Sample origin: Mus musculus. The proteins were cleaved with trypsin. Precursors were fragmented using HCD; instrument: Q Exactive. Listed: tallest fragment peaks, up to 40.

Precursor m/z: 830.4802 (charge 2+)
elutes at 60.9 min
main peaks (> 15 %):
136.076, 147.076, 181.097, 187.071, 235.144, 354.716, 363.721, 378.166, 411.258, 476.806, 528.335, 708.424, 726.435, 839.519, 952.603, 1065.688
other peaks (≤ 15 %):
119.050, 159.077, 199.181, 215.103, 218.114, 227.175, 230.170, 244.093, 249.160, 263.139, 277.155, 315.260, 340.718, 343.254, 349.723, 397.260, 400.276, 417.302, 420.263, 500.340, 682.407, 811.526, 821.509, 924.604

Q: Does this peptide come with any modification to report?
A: Yes (a TMT 6/10/11-plex tag on the N-terminus).

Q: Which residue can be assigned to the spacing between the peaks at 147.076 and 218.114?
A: Gap of 71.038 observed, consistent with residue mass 71.037 for alanine (A).

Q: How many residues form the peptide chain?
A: A total of 14 residues.

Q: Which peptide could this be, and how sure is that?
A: [+229.1629]-IGQPTLLLYVDAGA, probability 0.99

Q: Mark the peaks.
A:
Imm-Y	136.076
b6	839.519
b7	952.603
b3	528.335
b5-H2O	708.424
int(YV-CO)	235.144
b5	726.435
y2	147.076
b8	1065.688
int(YVD)	378.166
int(DA)	187.071
int(LY-CO)	249.160
cleaved tag	230.170
int(YV)	263.139
int(VD)	215.103
int(DA-CO)	159.077
a6	811.526
int(LY)	277.155
int(LL)	227.175
b1	343.254
int(DAG)	244.093
b2	400.276
a3	500.340
int(LL-CO)	199.181
b6-H2O	821.509
y3	218.114
a1	315.260
a7	924.604

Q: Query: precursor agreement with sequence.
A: The calculated m/z equals 830.4796; accordingly, the error equals +0.7 ppm.

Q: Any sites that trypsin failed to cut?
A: Missed sites: 0.

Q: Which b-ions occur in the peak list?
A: b1, b2, b3, b5, b6, b7 and b8.

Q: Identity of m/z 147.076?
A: What appears at m/z 147.076 is y2, namely the last 2 residues (GA), charge 1+.